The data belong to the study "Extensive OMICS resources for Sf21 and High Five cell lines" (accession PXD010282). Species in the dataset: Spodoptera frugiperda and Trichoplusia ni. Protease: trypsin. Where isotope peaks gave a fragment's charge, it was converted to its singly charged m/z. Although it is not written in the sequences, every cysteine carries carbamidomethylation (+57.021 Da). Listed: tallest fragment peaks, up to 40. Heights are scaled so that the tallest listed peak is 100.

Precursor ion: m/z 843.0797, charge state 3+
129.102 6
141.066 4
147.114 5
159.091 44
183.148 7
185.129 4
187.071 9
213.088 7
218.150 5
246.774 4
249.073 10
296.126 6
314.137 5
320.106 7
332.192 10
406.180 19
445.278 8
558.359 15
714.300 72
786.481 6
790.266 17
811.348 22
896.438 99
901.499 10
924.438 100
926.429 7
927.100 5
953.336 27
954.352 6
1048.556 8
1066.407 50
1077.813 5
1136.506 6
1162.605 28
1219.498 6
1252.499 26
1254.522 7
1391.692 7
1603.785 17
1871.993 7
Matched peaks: y1-18 at 129.102, y1 at 147.114, internal DP at 213.088, y2 at 218.150, internal PDT-18 at 296.126, internal PDT at 314.137, y3 at 332.192, b7^2+ at 406.180, y4 at 445.278, y5 at 558.359, b6 at 714.300, y7 at 786.481, b7 at 811.348, a8 at 896.438, y8 at 901.499, b8 at 924.438, y9 at 1048.556, b10 at 1136.506, y10 at 1162.605, y12 at 1391.692, y14 at 1603.785
Match: GRPQCDPIPDTQNFDEVLLNAK, probability 99%
Chemical formula: C108H171N31O37S; Calculated monoisotopic mass: 2526.2173 Da; Error: -0.0 ppm; Cleavages seen: 13 of 21; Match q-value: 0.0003; Source protein: Ribosomal RNA-processing protein 8 (LOC113506594, A0A7E5WWL4); Location: 91-112; Observed mass: 2526.217 Da; Order taken from the database: G1-D6, P9-D10, T11-Q12, E16-V17